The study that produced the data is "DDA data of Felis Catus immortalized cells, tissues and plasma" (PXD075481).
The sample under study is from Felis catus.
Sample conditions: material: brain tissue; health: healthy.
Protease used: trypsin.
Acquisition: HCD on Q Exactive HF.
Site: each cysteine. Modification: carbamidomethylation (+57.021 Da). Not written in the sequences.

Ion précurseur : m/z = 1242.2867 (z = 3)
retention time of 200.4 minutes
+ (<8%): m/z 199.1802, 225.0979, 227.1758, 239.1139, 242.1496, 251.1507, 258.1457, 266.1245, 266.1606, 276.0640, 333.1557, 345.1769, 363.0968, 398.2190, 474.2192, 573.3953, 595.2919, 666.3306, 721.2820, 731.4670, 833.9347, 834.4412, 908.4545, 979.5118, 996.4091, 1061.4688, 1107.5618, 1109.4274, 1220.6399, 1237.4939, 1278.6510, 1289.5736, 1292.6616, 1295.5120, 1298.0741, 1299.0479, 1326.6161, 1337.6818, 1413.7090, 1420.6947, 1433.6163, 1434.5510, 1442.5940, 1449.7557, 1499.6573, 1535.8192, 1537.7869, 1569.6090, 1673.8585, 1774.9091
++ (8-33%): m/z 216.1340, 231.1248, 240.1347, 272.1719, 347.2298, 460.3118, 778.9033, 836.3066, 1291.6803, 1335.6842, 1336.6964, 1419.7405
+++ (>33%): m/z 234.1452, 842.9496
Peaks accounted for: 240.1347: b2-H2O, 258.1457: b2, 345.1769: b3, 474.2192: b4, 721.2820: b6, 836.3066: b7, 1109.4274: b9, 1237.4939: b10, 1433.6163: b28-NH3²⁺, 1569.6090: b13
Rank 1: KESESCDCLQGFQLTHSLGGGTGSGMGTLLISKIR
Probability: 60%
Observed mass: 3723.838 Da